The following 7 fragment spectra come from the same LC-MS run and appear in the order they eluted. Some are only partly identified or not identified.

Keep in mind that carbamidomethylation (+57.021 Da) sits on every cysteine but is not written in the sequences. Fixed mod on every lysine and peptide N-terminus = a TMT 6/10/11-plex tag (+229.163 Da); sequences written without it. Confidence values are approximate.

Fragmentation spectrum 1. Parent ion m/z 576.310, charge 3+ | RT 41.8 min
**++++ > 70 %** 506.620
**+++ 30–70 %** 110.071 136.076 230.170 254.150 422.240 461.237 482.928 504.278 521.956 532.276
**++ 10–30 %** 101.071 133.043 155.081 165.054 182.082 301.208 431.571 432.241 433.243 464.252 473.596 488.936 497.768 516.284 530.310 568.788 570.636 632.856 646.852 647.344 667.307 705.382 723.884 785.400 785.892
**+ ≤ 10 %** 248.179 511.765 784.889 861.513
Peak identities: no ion series assigned
Top candidate: unknown

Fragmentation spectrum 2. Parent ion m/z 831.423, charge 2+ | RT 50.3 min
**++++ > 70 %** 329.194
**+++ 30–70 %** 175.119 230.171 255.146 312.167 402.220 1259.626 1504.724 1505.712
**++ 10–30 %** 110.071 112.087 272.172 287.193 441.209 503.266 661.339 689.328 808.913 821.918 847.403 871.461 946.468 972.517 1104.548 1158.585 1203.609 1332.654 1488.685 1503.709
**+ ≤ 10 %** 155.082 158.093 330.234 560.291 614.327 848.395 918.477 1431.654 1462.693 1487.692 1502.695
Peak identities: no ion series assigned
Top candidate: not identified

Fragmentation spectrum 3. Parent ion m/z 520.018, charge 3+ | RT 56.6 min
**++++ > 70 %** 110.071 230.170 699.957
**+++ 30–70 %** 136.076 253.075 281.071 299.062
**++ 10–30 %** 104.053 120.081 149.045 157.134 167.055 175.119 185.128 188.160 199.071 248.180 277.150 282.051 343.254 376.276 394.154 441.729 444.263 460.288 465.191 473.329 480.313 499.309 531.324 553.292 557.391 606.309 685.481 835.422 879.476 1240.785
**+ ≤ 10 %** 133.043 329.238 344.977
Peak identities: no ion series assigned
Top candidate: no reliable match

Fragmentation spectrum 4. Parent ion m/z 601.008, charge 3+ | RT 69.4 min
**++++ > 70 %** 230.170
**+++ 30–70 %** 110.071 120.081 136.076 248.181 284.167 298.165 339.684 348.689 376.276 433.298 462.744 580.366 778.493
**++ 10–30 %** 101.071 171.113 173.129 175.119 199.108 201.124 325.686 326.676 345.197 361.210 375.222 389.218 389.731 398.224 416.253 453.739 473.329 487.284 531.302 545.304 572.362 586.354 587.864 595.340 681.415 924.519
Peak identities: y1 (376.276), y2 (433.298), y3 (580.366), y4 (681.415), b1 (361.210), b3^2 (298.165), b4^2 (348.689), b5^2 (398.224), b6^2 (462.744), b4-18^2 (339.684), b5-18^2 (389.218), b6-18^2 (453.739), PT-28 internal (171.113), TV-28 internal (173.129), PT internal (199.108), TV internal (201.124), imm(H) (110.071), imm(F) (120.081), whole tag (230.170)
Top candidate: MPHTVEVPTFGK
Est. probability: 0.99
Source protein: Apolipoprotein B (APOB, A0A8I3S4D1)
Location: 2741-2752
Order not shown by the fragments: P2-H3, V7-P8

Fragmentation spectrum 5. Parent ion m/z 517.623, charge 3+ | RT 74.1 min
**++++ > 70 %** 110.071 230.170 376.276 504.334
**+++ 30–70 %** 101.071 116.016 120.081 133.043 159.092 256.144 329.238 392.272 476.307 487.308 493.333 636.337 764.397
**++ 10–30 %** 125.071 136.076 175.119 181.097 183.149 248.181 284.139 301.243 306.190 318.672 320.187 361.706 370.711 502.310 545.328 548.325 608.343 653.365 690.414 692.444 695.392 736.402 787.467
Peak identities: y1 (376.276), y2 (504.334), y3 (690.414), y4 (787.467), b1 (329.238), b2 (476.307), b3 (636.337), b4 (764.397), y2-17 (487.308), a1 (301.243), a3 (608.343), a4 (736.402), PW-28 internal (256.144), PW internal (284.139), imm(Q) (101.071), imm(F) (120.081), imm(C(cam)) (133.043), imm(W) (159.092), whole tag (230.170)
Top candidate: VFCQPWQK
Est. probability: 0.99
Source protein: Complement factor I (CFI, A0A8I3Q318)
Location: 63-70
Order not shown by the fragments: none

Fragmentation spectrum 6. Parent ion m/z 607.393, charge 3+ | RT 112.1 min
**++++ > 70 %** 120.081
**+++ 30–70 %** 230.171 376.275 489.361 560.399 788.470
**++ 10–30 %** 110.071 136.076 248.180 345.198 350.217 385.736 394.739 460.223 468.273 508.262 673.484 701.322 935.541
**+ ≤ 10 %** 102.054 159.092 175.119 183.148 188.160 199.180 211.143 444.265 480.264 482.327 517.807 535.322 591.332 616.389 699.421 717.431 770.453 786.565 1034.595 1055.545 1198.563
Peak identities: y1 (376.275), y2 (489.361), y3 (560.399), y4 (673.484), y5 (786.565), b4 (616.389), b5 (717.431), b6 (788.470), b7 (935.541), b8 (1034.595), b5-18 (699.421), b6-18 (770.453), imm(F) (120.081), whole tag (230.171)
Top candidate: SVSLTAFVLIALK
Est. probability: 0.99
Source protein: Complement C3 (C3, A0A8C0NYP3)
Location: 1190-1202
Order not shown by the fragments: S1-L4

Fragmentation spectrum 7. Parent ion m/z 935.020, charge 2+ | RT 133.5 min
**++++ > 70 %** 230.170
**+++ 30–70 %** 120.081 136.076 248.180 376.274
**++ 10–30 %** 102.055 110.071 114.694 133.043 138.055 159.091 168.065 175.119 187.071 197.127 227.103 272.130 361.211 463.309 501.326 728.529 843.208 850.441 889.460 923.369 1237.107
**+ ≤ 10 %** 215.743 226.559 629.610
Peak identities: no ion series assigned
Top candidate: no reliable match

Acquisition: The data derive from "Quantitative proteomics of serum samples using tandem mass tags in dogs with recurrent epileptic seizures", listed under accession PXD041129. The biological material was derived from Canis lupus. Recorded for this sample: material: serum. Proteins were subjected to digestion with trypsin. Spectra from Q Exactive.